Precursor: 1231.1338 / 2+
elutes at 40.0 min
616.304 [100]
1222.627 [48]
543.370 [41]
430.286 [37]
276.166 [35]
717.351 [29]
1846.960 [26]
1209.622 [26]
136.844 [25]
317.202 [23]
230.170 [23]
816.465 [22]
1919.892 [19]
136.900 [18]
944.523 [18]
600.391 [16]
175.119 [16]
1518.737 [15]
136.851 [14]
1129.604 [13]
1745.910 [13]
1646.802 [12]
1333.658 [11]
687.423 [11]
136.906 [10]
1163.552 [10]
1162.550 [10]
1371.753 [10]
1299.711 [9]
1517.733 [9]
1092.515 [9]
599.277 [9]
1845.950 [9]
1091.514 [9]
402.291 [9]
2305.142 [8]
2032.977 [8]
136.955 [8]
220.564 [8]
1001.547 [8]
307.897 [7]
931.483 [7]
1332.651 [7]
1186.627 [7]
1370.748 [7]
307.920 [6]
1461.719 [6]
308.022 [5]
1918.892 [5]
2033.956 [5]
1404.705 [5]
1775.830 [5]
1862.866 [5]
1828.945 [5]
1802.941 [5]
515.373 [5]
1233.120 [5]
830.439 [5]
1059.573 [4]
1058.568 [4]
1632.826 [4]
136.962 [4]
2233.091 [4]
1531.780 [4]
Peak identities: 175.119 is y(1) +R; 276.166 is y(2) +T; 616.304 is y(6); 717.351 is y(7) +T; 830.439 is y(8) +L; 931.483 is y(9) +T; 1091.514 is y(10) +C[Carbamidomethyl]; 1162.550 is y(11) +A; 1332.651 is y(13) +GL; 1517.733 is y(16) +GGA; 1918.892 is y(20); 317.202 is b(1) +[TMT6plex]-S; 430.286 is b(2) +L; 543.370 is b(3) +L; 600.391 is b(4) +G; 687.423 is b(5) +S; 816.465 is b(6) +E; 944.523 is b(7) +Q; 1001.547 is b(8) +G; 1058.568 is b(9) +G; 1129.604 is b(10) +A; 1186.627 is b(11) +G; 1299.711 is b(12) +L; 1370.748 is b(13) +A; 1845.950 is b(17); 599.277 is y(6)-NH3; 402.291 is a(2); 515.373 is a(3); 1222.627 is precursor-NH3^2; 230.170 is whole tag; 1059.573 is b(9) 13C; 1092.515 is y(10) 13C; 1163.552 is y(11) 13C; 1333.658 is y(13) 13C; 1371.753 is b(13) 13C; 1518.737 is y(16) 13C
Ranking:
1. [TMT6plex]-SLLGSEQGGAGLAC[Carbamidomethyl]TLTPGGETR	99%
Modified residues: a TMT 6/10/11-plex tag on the N-terminus and carbamidomethylation on C14; Share of listed intensity explained: 69%; Bonds covered: 19 of 22; Neutral mass: 2460.253 Da; Order taken from the database: P18-E21

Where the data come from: The sample was prepared from Oceanidesulfovibrio marinus. Experimental condition: run type: fraction series; strain: CS1; material: cells. Enzyme: trypsin. Fragmentation was carried out by HCD, with Q Exactive Plus as the instrument.